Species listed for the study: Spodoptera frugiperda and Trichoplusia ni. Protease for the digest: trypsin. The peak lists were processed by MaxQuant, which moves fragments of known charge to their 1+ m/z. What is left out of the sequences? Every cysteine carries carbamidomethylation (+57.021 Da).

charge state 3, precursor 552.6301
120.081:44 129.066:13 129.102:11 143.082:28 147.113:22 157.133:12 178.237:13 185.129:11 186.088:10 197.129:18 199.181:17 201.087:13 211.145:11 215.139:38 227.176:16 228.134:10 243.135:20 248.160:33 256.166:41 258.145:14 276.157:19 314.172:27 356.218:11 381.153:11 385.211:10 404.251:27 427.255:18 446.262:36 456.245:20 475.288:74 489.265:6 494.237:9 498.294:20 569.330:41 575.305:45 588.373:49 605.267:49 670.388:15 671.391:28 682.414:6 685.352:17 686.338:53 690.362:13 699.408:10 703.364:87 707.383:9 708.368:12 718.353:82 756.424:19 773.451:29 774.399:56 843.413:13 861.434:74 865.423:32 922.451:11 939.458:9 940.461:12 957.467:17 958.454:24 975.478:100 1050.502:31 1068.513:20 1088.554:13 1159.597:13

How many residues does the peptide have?
Peptide length = 16 residues.

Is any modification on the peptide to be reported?
Nope.

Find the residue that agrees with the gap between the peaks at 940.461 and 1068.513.
The residue matching the gap of 128.052 is glutamine (Q), residue mass 128.059.

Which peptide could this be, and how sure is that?
EIGAHDLFGQIAGVTK, 99%

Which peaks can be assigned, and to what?
ion	m/z
Imm-F	120.081
y1-H2O	129.102
y1	147.113
a2	215.139
AGV internal	228.134
b2	243.135
y2	248.160
GVT internal	258.145
GAHD internal	381.153
y4	404.251
y5	475.288
y6	588.373
b6-H2O	605.267
y7-NH3	699.408
y14++	707.383
b7-H2O	718.353
y8-NH3	756.424
y8	773.451
b8-H2O	865.423
b9-H2O	922.451
b9	940.461
b10-H2O	1050.502
b10	1068.513

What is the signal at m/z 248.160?
At m/z 248.160 the ion is y2, which denotes the last 2 residues (TK), charge 1+.

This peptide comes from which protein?
Steroid hormone receptor ERR1 isoform X1 (LOC113492479, A0A7E5VBS5, Trichoplusia ni), residues 339 to 354.

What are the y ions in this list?
y1, y2, y4, y5, y6, y8 and y14.

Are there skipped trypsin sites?
There are none.